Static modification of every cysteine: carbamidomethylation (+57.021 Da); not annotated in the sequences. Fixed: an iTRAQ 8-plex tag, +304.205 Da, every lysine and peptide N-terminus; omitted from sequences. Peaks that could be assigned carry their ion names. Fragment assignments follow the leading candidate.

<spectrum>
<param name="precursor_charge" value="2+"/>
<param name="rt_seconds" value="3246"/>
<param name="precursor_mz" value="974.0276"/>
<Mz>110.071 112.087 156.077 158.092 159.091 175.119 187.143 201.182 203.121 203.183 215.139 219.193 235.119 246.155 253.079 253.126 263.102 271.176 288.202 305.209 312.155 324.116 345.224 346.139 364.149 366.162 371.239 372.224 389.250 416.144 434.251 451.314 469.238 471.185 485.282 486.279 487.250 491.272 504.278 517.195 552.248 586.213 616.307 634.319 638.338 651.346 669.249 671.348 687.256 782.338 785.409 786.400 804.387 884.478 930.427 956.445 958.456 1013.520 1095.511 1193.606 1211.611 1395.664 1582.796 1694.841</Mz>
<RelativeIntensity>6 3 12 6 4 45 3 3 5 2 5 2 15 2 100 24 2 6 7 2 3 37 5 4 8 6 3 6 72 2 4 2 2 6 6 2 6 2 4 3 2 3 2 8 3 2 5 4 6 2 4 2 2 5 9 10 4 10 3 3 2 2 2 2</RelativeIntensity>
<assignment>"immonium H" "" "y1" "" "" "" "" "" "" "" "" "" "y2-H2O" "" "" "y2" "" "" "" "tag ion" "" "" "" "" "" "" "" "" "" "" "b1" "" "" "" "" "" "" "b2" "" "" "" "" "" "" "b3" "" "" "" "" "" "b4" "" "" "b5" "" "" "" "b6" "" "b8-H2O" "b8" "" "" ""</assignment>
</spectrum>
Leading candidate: EGFFVEPTIVTGLPH, probability 90%
Chemical formula: C85[13C]7H139N20[15N]O25; Calculated mass: 1946.0456 Da; Precursor error: -2.6 ppm; Backbone bonds with an ion: 9 of 14; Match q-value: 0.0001; Source protein: aldehyde dehydrogenase (NAD(+)) (C7M84_005178, A0A3R7PT34); Location: 401-415; Species: Penaeus vannamei; Order not fixed by the main ion series: P7-T8, I9-L13

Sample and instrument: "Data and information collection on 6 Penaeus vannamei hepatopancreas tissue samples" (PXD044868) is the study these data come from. The material is from Penaeus vannamei. Sample conditions: material: hepatopancreas; treatment: white spot syndrome virus infection; time: 12 h post infection. Protein digestion was performed with trypsin. Instrument used: Q Exactive HF.